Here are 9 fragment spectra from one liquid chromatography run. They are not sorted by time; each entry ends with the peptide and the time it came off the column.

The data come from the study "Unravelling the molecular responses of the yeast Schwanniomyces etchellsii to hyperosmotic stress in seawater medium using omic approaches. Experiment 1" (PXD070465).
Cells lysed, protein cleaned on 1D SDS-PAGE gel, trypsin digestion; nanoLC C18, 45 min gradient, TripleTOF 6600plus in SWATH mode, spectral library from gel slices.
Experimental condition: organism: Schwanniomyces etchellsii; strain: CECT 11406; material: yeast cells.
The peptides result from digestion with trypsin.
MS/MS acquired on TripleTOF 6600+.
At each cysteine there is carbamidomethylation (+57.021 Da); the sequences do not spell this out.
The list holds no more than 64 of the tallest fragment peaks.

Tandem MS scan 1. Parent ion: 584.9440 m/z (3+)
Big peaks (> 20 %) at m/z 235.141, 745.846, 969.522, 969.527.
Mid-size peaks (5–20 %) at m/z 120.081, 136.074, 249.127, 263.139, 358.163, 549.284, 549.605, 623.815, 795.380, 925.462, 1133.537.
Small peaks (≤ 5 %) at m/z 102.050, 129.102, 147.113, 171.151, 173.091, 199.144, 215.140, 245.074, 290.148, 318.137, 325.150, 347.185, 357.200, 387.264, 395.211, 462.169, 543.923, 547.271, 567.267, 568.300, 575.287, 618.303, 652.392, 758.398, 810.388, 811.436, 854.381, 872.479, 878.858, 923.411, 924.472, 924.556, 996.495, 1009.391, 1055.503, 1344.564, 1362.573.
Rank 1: YVDEIEEEKAAEAEK
P(correct): 0.99
Peak labels:
129.102	y1-18
136.074	imm. Y
147.113	y1
235.141	a2
263.139	b2
358.163	internal DEI
547.271	y5
567.267	y10(2+)
618.303	y6
623.815	y11(2+)
745.846	y13(2+)
795.380	y14(2+)
1133.537	y10
RT (min): 12.3

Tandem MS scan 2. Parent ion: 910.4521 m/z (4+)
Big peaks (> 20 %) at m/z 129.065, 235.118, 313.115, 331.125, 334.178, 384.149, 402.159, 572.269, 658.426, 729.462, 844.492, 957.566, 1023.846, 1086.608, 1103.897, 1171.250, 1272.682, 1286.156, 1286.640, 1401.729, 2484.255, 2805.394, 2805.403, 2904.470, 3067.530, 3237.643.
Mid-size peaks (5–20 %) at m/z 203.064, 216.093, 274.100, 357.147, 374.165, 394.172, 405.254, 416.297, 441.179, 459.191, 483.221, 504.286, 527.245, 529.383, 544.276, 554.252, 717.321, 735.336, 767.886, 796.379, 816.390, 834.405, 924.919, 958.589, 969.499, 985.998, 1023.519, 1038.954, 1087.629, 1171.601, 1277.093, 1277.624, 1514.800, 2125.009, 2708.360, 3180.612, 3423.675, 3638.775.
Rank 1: GASDAGLYVPHSPNRFPGWDIEGEELDAELLRK
P(correct): 0.99
Peak labels:
129.065	b2
235.118	internal PH
313.115	b4-18
331.125	b4
334.178	internal GLY
374.165	a5
384.149	b5-18
402.159	b5
416.297	y3
441.179	b6-18
459.191	b6
529.383	y4
544.276	a7
554.252	b7-18
572.269	b7
658.426	y5
717.321	b8-18
729.462	y6
735.336	b8
816.390	b9-18
834.405	b9
844.492	y7
957.566	y8
1086.608	y9
1272.682	y11
1277.093	b24(2+)
1277.624	y22-17(2+)
1286.156	y22(2+)
1401.729	y12
1514.800	y13
2125.009	b20
2484.255	y21
2708.360	y23
2805.394	y24
2904.470	y25
3067.530	y26
3180.612	y27
3237.643	y28
3423.675	y30
3638.775	precursor
RT (min): 30.1

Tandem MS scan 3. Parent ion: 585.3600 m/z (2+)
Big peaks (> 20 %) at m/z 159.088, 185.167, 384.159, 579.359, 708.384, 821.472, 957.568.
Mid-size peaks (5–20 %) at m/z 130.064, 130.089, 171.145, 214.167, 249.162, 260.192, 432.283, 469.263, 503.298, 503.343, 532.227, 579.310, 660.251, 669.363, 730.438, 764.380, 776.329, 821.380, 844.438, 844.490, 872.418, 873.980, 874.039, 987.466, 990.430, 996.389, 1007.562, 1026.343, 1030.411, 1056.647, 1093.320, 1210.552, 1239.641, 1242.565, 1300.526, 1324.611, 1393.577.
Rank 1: LVLNDILEIK
P(correct): 0.99
Peak labels:
130.089	y1-17
185.167	a2
260.192	y2
730.438	y6
844.490	y7
957.568	y8
1056.647	y9
RT (min): 32.1

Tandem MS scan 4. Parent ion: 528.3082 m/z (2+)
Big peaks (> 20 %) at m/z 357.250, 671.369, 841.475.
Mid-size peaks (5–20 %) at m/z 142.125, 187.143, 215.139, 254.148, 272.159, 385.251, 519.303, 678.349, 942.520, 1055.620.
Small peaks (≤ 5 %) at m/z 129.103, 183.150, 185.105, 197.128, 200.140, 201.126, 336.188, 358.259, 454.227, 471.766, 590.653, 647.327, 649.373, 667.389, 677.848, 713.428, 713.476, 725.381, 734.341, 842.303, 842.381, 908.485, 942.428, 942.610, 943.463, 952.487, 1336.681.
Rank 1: LTGLPENIAK
P(correct): 0.99
Peak labels:
129.103	y1-18
187.143	a2
197.128	b2-18
200.140	y2-18
201.126	y2-17
215.139	b2
254.148	b3-18
272.159	b3
336.188	y6(2+)
454.227	internal LPEN
471.766	y9(2+)
519.303	precursor-18(2+)
671.369	y6
725.381	b7
841.475	y8
942.520	y9
RT (min): 16.9

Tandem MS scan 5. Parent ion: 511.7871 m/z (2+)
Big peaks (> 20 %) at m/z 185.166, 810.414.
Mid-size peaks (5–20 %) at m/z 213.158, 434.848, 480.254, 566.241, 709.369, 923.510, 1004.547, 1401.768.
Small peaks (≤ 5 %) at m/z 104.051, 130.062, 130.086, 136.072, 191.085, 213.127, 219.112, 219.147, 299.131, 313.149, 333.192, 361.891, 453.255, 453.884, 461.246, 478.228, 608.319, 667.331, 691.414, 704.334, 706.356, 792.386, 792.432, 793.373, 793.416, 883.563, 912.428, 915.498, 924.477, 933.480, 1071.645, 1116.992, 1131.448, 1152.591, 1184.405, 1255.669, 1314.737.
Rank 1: VITTQFWK
P(correct): 0.99
Peak labels:
130.086	y1-17
185.166	a2
213.158	b2
333.192	y2
453.255	y7-18(2+)
478.228	internal TTQF
480.254	y3
608.319	y4
709.369	y5
793.373	y6-17
810.414	y6
923.510	y7
RT (min): 22.1

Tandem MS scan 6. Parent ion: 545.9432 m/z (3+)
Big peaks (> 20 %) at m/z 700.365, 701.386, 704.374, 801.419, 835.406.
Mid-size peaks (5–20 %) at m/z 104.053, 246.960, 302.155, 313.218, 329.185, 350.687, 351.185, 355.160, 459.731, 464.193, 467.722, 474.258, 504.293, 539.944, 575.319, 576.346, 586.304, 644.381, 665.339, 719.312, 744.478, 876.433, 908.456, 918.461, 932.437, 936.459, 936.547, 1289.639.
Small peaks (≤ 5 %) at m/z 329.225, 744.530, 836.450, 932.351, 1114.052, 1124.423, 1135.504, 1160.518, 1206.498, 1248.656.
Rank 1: RLSFAEMTPEQQAK
P(correct): 0.99
Peak labels:
104.053	imm. M
302.155	y5(2+)
329.185	y3-17
329.225	a3
350.687	y6(2+)
355.160	internal PEQ
459.731	b8-18(2+)
474.258	y4
504.293	b4
539.944	precursor-18(3+)
575.319	b5
700.365	y6
704.374	b6
801.419	y7
835.406	b7
918.461	b8-18
932.437	y8
936.459	b8
RT (min): 16.6

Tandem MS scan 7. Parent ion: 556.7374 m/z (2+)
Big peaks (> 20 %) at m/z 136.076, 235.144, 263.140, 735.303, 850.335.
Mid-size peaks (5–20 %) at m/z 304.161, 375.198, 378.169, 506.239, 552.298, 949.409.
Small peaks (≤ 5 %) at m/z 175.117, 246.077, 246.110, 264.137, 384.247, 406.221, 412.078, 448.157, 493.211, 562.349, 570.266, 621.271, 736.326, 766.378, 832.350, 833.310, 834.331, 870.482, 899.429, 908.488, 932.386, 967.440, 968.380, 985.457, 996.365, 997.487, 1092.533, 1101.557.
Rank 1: YVDNDMAER
P(correct): 0.99
Peak labels:
136.076	imm. Y
175.117	y1
235.144	a2
263.140	b2
304.161	y2
375.198	y3
378.169	b3
506.239	y4
621.271	y5
735.303	y6
833.310	y7-17
850.335	y7
932.386	y8-17
949.409	y8
RT (min): 7.4

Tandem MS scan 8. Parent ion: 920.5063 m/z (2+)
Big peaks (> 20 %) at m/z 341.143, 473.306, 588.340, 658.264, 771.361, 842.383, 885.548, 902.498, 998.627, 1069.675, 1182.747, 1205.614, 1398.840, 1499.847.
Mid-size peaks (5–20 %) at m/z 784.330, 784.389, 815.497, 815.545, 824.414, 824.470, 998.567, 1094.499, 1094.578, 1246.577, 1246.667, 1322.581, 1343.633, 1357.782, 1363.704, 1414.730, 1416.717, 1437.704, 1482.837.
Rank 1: DPQTSELALALLDNLVK
P(correct): 0.98
Peak labels:
341.143	b3
473.306	y4
588.340	y5
658.264	b6
771.361	b7
842.383	b8
885.548	y8
998.627	y9
1069.675	y10
1182.747	y11
1398.840	y13
1482.837	y14-17
1499.847	y14
RT (min): 45.2

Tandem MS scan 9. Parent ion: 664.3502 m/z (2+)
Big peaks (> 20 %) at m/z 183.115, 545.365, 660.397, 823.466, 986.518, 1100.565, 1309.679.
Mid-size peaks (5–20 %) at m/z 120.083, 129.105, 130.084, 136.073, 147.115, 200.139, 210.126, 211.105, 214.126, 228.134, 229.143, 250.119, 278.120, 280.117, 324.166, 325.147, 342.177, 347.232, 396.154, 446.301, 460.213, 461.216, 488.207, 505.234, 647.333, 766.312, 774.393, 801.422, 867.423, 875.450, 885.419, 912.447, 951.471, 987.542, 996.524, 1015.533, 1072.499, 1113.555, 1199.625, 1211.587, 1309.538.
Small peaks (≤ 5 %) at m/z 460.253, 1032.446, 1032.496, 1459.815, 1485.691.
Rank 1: QVNYYDVVSIK
P(correct): 0.99
Peak labels:
130.084	y1-17
136.073	imm. Y
147.115	y1
200.139	a2
210.126	b2-18
211.105	b2-17
228.134	b2
324.166	b3-18
325.147	b3-17
342.177	b3
347.232	y3
446.301	y4
488.207	b4-17
505.234	b4
545.365	y5
660.397	y6
766.312	b6-17
823.466	y7
986.518	y8
1100.565	y9
1199.625	y10
RT (min): 22.7